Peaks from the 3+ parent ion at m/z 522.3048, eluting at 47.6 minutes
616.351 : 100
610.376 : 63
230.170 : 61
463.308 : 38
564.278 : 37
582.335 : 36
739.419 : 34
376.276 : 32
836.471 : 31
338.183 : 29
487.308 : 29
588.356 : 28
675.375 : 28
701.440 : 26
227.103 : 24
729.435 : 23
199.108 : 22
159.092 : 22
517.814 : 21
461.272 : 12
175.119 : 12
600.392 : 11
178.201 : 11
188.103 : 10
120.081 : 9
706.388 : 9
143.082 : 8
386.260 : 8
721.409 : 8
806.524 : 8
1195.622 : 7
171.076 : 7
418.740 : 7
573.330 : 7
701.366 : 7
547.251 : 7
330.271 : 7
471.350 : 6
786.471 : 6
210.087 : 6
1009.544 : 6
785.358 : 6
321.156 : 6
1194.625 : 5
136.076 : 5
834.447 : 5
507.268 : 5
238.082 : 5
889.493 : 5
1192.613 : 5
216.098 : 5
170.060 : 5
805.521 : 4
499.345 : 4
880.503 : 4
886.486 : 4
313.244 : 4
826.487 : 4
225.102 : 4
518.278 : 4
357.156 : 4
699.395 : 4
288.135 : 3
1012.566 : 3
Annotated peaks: 376.276: y(1) +K[TMT6plex], 463.308: y(2) +S, 610.376: y(3) +F, 739.419: y(4) +E, 836.471: y(5) +P, 418.740: y(5) 2+, 487.308: b(2) +K[TMT6plex]E, 616.351: b(3) +E, 729.435: b(4) +I, 826.487: b(5) +P, 721.409: y(4)-H2O, 330.271: a(1), 588.356: a(3), 701.440: a(4), 199.108: int(PE-CO), 227.103: int(PE), 120.081: immonium F, 230.170: whole tag
ID: K[TMT6plex]EEIPEFSK[TMT6plex] (0.95)
Molecular formula: C66[13C]8H119N13[15N]2O21
Error: +0.7 ppm
Backbone bonds with an ion: 7 of 8
Protein's organism: Mus musculus
Measured neutral mass: 1563.893 Da

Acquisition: Material from Mus musculus was analysed. Conditions of this sample: run type: fraction series; material: liver; genotype: Hlcs floxed; time: 24 h fasted; tmt mix: eGFP-injected control and iCre-injected Hlcs liver knockout; fraction: 16. Cleaved with trypsin. Spectra were recorded on Orbitrap Fusion Lumos using HCD fragmentation.